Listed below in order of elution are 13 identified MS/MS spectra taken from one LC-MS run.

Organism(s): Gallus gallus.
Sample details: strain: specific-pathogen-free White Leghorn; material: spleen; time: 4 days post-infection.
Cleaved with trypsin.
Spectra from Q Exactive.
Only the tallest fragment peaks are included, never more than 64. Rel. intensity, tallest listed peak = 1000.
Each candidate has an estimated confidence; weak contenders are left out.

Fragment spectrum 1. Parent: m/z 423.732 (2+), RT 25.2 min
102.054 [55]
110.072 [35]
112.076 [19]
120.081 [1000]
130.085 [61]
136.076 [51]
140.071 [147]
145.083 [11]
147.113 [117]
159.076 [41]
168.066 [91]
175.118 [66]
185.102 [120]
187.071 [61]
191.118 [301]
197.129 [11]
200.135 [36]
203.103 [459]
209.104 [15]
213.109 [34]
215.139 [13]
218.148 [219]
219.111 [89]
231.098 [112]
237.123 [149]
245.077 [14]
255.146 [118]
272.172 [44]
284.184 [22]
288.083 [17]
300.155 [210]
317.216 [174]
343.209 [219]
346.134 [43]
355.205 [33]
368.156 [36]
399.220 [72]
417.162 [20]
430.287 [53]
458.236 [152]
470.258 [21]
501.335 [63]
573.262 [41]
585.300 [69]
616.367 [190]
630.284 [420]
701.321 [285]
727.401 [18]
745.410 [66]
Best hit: TEDAIVAK (high, 99%)
Marked peaks: 147.113 [y1] | 218.148 [y2] | 317.216 [y3] | 501.335 [y5] | 616.367 [y6] | 745.410 [y7] | 231.098 [b2] | 417.162 [b4] | 130.085 [y1-NH3] | 727.401 [y7-H2O] | 203.103 [a2] | 300.155 [internal-DAI] | 102.054 [immonium E]

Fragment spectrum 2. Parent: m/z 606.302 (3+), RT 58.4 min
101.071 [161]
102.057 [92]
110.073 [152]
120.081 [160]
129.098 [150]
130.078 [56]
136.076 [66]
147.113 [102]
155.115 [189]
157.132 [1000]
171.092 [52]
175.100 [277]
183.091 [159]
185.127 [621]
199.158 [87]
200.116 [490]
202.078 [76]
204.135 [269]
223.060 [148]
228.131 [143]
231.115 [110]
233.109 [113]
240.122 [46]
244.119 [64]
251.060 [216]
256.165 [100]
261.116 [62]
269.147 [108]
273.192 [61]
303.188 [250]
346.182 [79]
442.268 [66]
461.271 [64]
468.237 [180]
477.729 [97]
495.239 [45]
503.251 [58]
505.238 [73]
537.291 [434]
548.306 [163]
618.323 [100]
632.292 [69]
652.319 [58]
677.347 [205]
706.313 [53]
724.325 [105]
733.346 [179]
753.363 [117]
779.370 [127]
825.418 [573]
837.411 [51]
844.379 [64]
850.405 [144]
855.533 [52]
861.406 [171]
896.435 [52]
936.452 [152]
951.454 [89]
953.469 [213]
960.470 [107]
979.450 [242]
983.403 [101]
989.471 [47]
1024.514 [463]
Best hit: ETHLNELNITDPQHR (fairly high, 90%)
Marked peaks: 537.291 [y4] | 269.147 [y4^2] | 652.319 [y5] | 753.363 [y6] | 724.325 [b6] | 837.411 [b7] | 951.454 [b8] | 706.313 [b6-H2O] | 632.292 [b11-NH3^2] | 102.057 [a1] | 101.071 [immonium Q] | 110.073 [immonium H]
Probably mixed in: TC[Methylthio]VQDLSDQR (2+, m/z 605.76): 505.238 [y4] | 618.323 [y5] | 733.346 [y6] | 861.406 [y7] | 960.470 [y8]

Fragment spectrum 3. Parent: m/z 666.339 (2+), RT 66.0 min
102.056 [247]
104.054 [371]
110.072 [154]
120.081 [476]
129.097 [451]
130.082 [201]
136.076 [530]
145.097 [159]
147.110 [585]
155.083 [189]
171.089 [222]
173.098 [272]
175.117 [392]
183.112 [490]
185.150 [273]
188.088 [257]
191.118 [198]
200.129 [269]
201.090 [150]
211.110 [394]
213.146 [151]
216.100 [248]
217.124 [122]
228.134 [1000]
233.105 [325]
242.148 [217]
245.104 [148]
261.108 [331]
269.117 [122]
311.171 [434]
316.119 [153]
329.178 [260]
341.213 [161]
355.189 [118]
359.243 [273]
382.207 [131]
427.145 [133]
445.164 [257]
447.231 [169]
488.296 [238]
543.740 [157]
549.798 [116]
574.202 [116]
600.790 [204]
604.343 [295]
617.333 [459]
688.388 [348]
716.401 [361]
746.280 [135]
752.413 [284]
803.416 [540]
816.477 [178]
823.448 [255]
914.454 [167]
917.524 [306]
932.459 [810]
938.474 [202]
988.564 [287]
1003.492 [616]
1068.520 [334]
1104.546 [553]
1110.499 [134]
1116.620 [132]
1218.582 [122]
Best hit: LNTAEDAEEVIK (high, 99%)
Marked peaks: 147.110 [y1] | 688.388 [y6] | 803.416 [y7] | 932.459 [y8] | 1003.492 [y9] | 1104.546 [y10] | 1218.582 [y11] | 228.134 [b2] | 329.178 [b3] | 914.454 [y8-H2O] | 600.790 [y11-H2O^2] | 211.110 [b2-NH3] | 311.171 [b3-H2O] | 382.207 [b4-H2O] | 102.056 [immonium E]

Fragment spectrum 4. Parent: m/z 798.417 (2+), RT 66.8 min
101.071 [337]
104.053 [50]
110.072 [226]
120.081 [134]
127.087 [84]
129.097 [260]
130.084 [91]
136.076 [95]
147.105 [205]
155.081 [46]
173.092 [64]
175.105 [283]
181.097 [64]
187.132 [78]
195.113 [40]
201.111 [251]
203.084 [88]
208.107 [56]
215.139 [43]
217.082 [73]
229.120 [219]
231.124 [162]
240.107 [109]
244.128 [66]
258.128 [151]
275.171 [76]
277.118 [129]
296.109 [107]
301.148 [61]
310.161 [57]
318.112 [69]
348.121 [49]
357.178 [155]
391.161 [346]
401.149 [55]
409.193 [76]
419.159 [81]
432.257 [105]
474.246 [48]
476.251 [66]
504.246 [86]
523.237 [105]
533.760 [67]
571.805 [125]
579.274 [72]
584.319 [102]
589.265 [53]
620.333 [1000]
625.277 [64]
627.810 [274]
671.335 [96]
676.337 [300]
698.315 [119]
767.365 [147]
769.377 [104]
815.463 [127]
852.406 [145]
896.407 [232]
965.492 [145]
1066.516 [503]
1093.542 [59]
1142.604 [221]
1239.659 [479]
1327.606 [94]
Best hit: VEQPPTEAENIIQK (fairly high, 90%)
Marked peaks: 275.171 [y2] | 815.463 [y7] | 1142.604 [y10] | 571.805 [y10^2] | 1239.659 [y11] | 620.333 [y11^2] | 229.120 [b2] | 357.178 [b3] | 852.406 [b8] | 101.071 [immonium Q]
Probably mixed in: AMDTLGIEYGDKER (2+, m/z 799.38): 203.084 [b2] | 318.112 [b3] | 419.159 [b4] | 432.257 [y3] | 589.265 [b6] | 767.365 [y6] | 896.407 [y7] | 1066.516 [y9]

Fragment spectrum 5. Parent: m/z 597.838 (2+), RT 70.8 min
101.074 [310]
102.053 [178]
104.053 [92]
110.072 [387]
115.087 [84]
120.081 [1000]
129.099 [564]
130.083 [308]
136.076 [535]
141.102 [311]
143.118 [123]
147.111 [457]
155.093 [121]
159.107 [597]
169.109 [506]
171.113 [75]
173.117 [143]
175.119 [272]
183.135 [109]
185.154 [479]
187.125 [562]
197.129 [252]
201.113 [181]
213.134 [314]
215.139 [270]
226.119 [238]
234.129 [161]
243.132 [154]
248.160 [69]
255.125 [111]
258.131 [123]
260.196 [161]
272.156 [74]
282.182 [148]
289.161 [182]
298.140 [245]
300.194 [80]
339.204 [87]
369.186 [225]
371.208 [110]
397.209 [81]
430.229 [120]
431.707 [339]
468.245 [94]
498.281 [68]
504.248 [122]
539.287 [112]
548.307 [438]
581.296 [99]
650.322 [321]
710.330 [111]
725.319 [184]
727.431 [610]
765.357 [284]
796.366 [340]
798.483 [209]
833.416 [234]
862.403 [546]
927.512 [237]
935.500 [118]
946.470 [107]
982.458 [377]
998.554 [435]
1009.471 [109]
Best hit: VPAEAPQLELK (high, 99%)
Marked peaks: 147.111 [y1] | 260.196 [y2] | 727.431 [y6] | 798.483 [y7] | 927.512 [y8] | 998.554 [y9] | 548.307 [y10^2] | 197.129 [b2] | 397.209 [b4] | 468.245 [b5] | 935.500 [b9]

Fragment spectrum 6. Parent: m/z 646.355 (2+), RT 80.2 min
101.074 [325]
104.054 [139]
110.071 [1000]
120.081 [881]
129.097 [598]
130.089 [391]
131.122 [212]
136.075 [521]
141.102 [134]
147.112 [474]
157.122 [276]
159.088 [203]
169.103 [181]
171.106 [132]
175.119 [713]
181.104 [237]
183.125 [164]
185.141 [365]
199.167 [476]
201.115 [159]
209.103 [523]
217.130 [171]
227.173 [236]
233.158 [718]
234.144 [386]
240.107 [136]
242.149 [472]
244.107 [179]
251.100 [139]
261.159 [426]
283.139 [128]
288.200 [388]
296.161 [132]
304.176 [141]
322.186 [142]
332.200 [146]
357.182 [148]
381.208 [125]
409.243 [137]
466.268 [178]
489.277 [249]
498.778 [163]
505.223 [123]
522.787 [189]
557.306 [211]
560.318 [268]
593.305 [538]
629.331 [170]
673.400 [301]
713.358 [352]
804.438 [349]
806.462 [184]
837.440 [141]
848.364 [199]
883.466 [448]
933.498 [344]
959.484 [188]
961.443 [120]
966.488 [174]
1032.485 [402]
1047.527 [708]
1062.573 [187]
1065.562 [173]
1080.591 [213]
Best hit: [Gln->pyro-Glu]-QAILGIHNEVSK (high, 99%)
Marked peaks: 147.112 [y1] | 234.144 [y2] | 713.358 [y6] | 357.182 [y6^2] | 883.466 [y8] | 498.778 [y9^2] | 296.161 [b3] | 409.243 [b4] | 466.268 [b5] | 959.484 [b9] | 130.089 [y1-NH3] | 110.071 [immonium H]

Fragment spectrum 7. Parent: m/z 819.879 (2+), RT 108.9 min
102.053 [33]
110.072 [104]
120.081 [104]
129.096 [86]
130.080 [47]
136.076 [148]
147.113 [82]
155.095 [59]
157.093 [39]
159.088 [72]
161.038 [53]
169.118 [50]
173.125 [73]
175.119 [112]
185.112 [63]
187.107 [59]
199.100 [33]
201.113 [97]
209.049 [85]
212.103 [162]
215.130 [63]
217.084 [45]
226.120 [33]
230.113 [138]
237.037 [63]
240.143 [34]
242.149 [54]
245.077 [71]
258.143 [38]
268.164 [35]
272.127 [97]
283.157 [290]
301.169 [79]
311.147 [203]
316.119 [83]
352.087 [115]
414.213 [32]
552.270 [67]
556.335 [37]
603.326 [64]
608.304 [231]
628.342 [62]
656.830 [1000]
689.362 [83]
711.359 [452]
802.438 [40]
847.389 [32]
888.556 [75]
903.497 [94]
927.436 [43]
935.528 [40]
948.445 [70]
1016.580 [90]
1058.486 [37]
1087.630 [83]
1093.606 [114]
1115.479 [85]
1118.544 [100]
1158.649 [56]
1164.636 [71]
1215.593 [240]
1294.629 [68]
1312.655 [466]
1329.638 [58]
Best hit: SC[Methylthio]DEAALTLHYLEK (fairly high, 90%)
Marked peaks: 147.113 [y1] | 689.362 [y5] | 802.438 [y6] | 903.497 [y7] | 1016.580 [y8] | 1158.649 [y10] | 237.037 [b2] | 258.143 [y2-H2O] | 110.072 [immonium H] | 136.076 [immonium Y]

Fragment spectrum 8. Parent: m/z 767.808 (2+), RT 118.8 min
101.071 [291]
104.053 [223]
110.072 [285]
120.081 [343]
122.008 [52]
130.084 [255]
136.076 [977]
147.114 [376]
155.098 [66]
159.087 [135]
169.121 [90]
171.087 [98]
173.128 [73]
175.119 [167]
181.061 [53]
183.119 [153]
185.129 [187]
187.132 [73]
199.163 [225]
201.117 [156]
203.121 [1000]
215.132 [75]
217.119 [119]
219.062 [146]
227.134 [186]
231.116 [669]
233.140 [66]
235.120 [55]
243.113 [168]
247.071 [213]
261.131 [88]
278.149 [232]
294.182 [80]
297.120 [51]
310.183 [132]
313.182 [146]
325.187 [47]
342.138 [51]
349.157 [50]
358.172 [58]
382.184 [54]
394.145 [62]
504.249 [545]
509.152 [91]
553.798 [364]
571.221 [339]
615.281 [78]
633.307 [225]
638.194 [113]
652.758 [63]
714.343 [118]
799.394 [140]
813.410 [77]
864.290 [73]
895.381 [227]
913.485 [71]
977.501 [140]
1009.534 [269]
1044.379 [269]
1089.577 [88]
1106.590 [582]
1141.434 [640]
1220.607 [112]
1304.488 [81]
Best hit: MVYPC[Methylthio]FDEPEMK (high, 99%)
Marked peaks: 147.114 [y1] | 278.149 [y2] | 504.249 [y4] | 895.381 [y7] | 1044.379 [y8] | 1141.434 [y9] | 571.221 [y9^2] | 1304.488 [y10] | 652.758 [y10^2] | 231.116 [b2] | 130.084 [y1-NH3] | 261.131 [y2-NH3] | 615.281 [y5-H2O] | 203.121 [a2] | 509.152 [internal-PC[Methylthio]FD] | 638.194 [internal-PC[Methylthio]FDE] | 104.053 [immonium M] | 120.081 [immonium F] | 136.076 [immonium Y]

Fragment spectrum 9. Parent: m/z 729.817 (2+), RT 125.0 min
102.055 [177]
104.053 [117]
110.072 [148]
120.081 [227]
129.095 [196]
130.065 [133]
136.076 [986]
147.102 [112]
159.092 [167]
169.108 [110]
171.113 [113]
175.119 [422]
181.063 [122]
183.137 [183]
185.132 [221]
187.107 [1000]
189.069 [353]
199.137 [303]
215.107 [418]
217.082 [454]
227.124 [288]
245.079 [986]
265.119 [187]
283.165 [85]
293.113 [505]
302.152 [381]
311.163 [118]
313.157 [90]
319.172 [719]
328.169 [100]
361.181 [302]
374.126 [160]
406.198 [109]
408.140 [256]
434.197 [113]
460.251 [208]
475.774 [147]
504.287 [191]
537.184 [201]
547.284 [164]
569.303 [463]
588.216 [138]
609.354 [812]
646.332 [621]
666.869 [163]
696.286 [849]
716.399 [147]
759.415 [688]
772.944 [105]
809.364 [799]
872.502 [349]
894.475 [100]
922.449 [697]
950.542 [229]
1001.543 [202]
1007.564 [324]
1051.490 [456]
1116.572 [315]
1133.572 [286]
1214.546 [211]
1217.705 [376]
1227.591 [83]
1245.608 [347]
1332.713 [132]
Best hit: DEYELLC[Methylthio]LDGSR (high, 99%)
Marked peaks: 175.119 [y1] | 319.172 [y3] | 434.197 [y4] | 547.284 [y5] | 696.286 [y6] | 809.364 [y7] | 922.449 [y8] | 1051.490 [y9] | 1214.546 [y10] | 245.079 [b2] | 408.140 [b3] | 537.184 [b4] | 217.082 [a2] | 406.198 [internal-YEL] | 102.055 [immonium E] | 136.076 [immonium Y]
Probably mixed in: MGLVDQLVDPLGPGVKPPEAR (3+, m/z 730.06): 189.069 [b2] | 302.152 [b3] | 569.303 [y5] | 950.542 [y9] | 1007.564 [y10] | 1217.705 [y12]

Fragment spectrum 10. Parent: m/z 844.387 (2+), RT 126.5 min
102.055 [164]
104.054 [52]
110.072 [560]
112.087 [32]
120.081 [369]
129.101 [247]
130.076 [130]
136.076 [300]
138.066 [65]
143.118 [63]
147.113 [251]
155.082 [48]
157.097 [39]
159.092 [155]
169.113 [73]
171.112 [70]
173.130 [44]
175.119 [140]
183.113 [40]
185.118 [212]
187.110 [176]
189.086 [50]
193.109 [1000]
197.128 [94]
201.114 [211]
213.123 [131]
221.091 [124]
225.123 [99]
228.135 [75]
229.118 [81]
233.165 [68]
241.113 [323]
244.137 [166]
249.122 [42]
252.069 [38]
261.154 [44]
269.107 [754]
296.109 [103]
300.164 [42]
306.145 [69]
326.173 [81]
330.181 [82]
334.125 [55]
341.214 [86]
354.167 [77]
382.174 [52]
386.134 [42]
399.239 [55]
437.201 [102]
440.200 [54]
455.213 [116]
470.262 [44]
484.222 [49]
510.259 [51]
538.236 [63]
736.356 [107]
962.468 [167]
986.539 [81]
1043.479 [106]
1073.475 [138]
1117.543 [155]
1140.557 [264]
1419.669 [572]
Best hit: HMPSWSPEVVELC[Methylthio]K (fairly high, 90%)
Marked peaks: 147.113 [y1] | 296.109 [y2] | 538.236 [y4] | 962.468 [y8] | 1419.669 [y12] | 269.107 [b2] | 129.101 [y1-H2O] | 241.113 [a2] | 326.173 [internal-PEV] | 102.055 [immonium E] | 104.054 [immonium M] | 110.072 [immonium H] | 159.092 [immonium W]

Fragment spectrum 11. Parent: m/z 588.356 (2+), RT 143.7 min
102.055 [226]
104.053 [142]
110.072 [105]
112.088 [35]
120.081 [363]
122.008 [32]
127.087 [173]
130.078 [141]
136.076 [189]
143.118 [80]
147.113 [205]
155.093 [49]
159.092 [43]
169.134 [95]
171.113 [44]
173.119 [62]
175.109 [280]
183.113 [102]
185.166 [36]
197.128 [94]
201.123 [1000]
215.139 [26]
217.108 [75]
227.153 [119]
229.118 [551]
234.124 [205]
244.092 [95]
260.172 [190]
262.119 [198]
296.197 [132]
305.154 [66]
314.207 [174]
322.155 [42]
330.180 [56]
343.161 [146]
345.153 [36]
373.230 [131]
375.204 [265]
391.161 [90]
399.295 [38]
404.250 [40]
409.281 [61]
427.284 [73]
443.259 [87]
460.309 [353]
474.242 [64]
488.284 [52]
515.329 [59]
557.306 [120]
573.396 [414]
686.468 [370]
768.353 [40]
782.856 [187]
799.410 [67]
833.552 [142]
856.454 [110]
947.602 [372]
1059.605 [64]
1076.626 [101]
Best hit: VENFIISLIK (high, 99%)
Marked peaks: 147.113 [y1] | 460.309 [y4] | 573.396 [y5] | 686.468 [y6] | 833.552 [y7] | 947.602 [y8] | 1076.626 [y9] | 229.118 [b2] | 343.161 [b3] | 1059.605 [y9-NH3] | 201.123 [a2] | 234.124 [internal-NF-CO] | 244.092 [internal-EN] | 262.119 [internal-NF] | 296.197 [internal-IIS-H2O] | 314.207 [internal-IIS] | 375.204 [internal-NFI] | 391.161 [internal-ENF] | 488.284 [internal-NFII] | 102.055 [immonium E] | 120.081 [immonium F]

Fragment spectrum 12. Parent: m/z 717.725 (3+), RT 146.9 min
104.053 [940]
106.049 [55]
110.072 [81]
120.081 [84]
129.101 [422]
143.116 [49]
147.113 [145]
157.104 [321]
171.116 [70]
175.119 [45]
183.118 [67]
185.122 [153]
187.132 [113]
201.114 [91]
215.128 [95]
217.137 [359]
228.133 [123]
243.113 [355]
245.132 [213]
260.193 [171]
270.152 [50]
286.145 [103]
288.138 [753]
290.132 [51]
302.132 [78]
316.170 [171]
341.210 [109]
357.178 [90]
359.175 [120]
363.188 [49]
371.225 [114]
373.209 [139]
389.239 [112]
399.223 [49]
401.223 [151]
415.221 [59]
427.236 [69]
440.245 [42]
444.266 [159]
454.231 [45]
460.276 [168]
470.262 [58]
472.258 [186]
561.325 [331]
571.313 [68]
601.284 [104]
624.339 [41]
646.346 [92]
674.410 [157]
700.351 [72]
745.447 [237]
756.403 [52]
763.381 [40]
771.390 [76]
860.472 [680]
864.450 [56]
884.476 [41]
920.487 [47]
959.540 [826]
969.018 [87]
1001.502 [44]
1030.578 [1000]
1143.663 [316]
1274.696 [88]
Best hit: LTPSLQHFILHSIAMVSEK (fairly high, 90%)
Marked peaks: 147.113 [y1] | 363.188 [y3] | 864.450 [y8] | 1001.502 [y9] | 756.403 [y13^2] | 920.487 [y16^2] | 969.018 [y17^2] | 646.346 [y17^3] | 399.223 [b4] | 129.101 [y1-H2O] | 454.231 [b8-NH3^2] | 371.225 [a4] | 104.053 [immonium M] | 110.072 [immonium H] | 120.081 [immonium F]

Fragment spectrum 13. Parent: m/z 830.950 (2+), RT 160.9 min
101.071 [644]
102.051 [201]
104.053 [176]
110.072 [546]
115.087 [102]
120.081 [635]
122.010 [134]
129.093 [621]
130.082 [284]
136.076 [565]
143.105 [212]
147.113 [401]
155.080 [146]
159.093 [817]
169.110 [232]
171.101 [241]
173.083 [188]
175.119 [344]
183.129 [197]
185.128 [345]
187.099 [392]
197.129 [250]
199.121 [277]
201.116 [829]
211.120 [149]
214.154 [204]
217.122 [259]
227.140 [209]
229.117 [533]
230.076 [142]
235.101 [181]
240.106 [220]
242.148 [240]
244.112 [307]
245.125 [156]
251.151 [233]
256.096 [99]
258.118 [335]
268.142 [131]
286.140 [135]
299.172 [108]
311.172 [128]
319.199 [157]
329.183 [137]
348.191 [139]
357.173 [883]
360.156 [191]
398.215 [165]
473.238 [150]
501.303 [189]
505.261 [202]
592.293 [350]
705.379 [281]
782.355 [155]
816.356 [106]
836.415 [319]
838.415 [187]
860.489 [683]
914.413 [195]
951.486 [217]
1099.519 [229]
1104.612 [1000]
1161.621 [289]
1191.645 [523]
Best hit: VEQLSPFPFDLLQK (fairly high, 90%)
Marked peaks: 147.113 [y1] | 860.489 [y7] | 1104.612 [y9] | 1191.645 [y10] | 229.117 [b2] | 357.173 [b3] | 329.183 [a3] | 360.156 [internal-PFD] | 473.238 [internal-PFDL] | 101.071 [immonium Q] | 120.081 [immonium F]